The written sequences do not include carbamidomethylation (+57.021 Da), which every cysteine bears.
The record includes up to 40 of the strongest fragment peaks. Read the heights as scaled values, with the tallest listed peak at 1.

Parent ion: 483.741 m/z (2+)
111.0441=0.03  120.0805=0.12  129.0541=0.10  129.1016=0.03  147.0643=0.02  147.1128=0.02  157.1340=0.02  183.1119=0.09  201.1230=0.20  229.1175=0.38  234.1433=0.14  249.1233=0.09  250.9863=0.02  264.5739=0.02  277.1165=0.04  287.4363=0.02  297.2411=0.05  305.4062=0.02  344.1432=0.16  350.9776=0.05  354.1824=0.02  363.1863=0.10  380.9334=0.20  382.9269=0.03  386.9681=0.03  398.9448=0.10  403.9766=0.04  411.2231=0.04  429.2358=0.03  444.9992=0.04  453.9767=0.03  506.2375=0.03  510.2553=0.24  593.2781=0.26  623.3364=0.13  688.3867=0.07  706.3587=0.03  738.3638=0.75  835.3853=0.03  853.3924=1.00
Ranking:
1. IDDIFESK - 99%
Calculated monoisotopic mass: 965.4706 Da
Intensity explained: 71%
Bonds covered: 7 of 7
Protein: DENN domain-containing protein 2C (DENND2C, Q68D51)
Protein positions: 414-421
Residues whose order the peaks leave open: none
What each peak is:
  120.0805 imm(F)
  129.1016 y1-H2O
  147.1128 y1
  201.1230 a2
  229.1175 b2
  234.1433 y2
  249.1233 int FE-CO
  277.1165 int FE
  344.1432 b3
  363.1863 y3
  510.2553 y4
  623.3364 y5
  738.3638 y6
  835.3853 y7-H2O
  853.3924 y7

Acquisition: The biological material was derived from Homo sapiens. The digestion used trypsin. Which fragmentation method? HCD.